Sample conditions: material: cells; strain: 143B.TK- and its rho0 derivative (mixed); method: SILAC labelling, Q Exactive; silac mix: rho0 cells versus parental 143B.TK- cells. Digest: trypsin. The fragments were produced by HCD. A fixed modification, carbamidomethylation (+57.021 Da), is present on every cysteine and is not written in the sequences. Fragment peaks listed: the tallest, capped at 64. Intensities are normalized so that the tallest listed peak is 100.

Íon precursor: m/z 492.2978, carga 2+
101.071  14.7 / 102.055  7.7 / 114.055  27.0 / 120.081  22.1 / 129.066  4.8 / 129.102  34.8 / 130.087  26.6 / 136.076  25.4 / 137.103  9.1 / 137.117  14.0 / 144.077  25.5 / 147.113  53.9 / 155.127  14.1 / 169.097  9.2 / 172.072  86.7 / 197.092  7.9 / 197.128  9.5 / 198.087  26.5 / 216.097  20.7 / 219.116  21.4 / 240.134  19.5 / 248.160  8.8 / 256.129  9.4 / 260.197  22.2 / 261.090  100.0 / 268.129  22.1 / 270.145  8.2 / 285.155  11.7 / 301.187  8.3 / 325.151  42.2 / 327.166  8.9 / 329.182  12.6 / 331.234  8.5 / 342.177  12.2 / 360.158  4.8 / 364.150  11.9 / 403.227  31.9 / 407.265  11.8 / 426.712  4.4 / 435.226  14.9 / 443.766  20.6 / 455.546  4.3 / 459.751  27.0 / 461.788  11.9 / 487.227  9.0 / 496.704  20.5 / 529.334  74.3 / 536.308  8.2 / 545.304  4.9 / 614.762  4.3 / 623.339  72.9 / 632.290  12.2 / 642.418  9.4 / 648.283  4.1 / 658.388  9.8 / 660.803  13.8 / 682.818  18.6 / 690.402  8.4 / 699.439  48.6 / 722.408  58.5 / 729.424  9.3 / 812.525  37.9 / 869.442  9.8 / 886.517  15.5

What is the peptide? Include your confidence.
[Carbamyl]-QLGLPTALK - 0.99

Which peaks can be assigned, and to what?
101.071 -> imm(Q) | 129.102 -> y1-H2O | 130.087 -> y1-NH3 | 144.077 -> a1 | 147.113 -> y1 | 172.072 -> b1 | 260.197 -> y2 | 268.129 -> b2-NH3 | 270.145 -> int PTA | 285.155 -> b2 | 325.151 -> b3-NH3 | 331.234 -> y3 | 342.177 -> b3 | 529.334 -> y5 | 642.418 -> y6 | 699.439 -> y7 | 812.525 -> y8

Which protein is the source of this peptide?
mRNA turnover protein 4 homolog (MRTO4, Q9UKD2), residues 155 to 163.

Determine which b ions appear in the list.
b1, b2 and b3.